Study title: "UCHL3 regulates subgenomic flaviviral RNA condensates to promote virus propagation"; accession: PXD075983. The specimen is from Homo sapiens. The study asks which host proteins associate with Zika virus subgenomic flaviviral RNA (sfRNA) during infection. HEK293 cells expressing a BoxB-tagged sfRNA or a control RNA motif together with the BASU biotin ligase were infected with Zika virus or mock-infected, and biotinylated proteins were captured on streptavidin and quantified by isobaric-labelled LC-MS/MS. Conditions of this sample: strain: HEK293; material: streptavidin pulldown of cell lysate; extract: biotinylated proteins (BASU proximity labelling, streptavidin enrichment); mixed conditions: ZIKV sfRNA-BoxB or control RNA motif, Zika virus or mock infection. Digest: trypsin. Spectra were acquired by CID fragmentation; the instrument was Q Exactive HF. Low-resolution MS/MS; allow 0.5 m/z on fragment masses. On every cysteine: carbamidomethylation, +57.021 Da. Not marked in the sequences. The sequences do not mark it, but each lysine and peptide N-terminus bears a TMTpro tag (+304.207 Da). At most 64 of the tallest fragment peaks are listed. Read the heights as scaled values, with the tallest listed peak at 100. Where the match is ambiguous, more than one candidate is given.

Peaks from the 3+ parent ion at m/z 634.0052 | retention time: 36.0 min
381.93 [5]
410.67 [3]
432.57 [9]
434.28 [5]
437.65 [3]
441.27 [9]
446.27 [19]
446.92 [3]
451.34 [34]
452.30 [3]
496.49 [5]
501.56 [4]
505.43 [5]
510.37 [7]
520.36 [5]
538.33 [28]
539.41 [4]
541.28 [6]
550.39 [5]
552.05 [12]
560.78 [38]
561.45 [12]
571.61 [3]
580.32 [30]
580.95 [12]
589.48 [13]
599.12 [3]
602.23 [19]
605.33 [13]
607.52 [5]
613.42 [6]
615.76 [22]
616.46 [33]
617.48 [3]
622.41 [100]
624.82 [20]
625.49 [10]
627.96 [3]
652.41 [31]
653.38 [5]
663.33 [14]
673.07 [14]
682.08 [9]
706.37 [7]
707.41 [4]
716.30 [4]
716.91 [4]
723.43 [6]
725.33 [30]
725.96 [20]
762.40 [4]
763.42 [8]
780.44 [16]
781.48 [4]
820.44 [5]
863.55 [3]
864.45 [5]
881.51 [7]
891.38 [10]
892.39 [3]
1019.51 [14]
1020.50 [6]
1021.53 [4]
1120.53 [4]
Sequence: ESGQNAQTGANSK
Match probability: 99%
Modifications: only the fixed ones | Formula: C65[13C]14H132N20[15N]4O29 | Calculated monoisotopic mass: 1898.9943 Da | Error: -0.3 ppm | Protein's organism: Homo sapiens
Ion assignments: [(451.34, "y1+"), (538.33, "y2+"), (652.41, "y3+"), (723.43, "y4+"), (780.44, "y5+"), (881.51, "y6+"), (441.27, "y6++"), (505.43, "y7++"), (820.44, "b5+"), (891.38, "b6+"), (446.27, "b6++"), (1019.51, "b7+"), (510.37, "b7++"), (1120.53, "b8+"), (560.78, "b8++"), (589.48, "b9++"), (624.82, "b10++"), (682.08, "b11++"), (520.36, "y2-H2O+"), (762.40, "y5-H2O+"), (763.42, "y5-NH3+"), (864.45, "y6-NH3+"), (552.05, "b8-H2O++"), (580.32, "b9-H2O++"), (615.76, "b10-H2O++"), (673.07, "b11-H2O++"), (550.39, "a3+"), (452.30, "y1+ M+1"), (539.41, "y2+ M+1"), (653.38, "y3+ M+1"), (781.48, "y5+ M+1"), (892.39, "b6+ M+1"), (1020.50, "b7+ M+1")]